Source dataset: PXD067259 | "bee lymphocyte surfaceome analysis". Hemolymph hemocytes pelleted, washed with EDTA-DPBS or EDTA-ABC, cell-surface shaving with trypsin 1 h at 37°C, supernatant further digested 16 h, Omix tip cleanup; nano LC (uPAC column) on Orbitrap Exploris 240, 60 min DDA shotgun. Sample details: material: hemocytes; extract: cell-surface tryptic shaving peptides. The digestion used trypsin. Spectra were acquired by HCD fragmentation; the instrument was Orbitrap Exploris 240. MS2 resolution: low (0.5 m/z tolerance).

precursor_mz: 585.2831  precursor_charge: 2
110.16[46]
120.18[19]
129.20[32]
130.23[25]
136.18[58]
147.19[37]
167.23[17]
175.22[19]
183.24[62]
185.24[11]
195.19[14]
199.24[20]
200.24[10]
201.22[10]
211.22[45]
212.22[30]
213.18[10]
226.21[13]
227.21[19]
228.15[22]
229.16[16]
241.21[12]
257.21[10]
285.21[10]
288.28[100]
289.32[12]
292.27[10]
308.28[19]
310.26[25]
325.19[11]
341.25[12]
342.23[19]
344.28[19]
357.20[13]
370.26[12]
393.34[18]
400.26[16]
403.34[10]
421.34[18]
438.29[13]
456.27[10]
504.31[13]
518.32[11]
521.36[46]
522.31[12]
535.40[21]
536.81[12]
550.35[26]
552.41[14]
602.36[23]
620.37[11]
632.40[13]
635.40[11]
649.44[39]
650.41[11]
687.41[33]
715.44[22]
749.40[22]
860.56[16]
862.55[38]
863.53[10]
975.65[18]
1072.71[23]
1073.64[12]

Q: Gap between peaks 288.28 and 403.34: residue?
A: They sit 115.06 apart, and that matches aspartate (D) (residue mass 115.03).

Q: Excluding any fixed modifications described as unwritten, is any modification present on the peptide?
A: Yes, report cyclisation to pyroglutamate on the N-terminus.

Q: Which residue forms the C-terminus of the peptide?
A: It is arginine (R).

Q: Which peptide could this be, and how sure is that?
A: (pyro)-QEEIHFDLR
Probability: 0.99

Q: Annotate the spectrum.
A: 288.28 = y(2), 110.16 = immonium H, 687.41 = y(5), 550.35 = y(4), 602.36 = b(5)-H2O, 749.40 = b(6)-H2O, 175.22 = y(1), 344.28 = y(5)++, 120.18 = immonium F, 342.23 = a(3), 241.21 = b(2), 370.26 = b(3), 620.37 = b(5), 403.34 = y(3)

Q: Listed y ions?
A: y1, y2, y3, y4 and y5.

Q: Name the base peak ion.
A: m/z 288.28 is due to y(2), that is, the last 2 residues (LR), charge 1+.

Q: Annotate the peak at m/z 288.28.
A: m/z 288.28, ion y(2), the last 2 residues (LR), charge 1+.

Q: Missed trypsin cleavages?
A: None.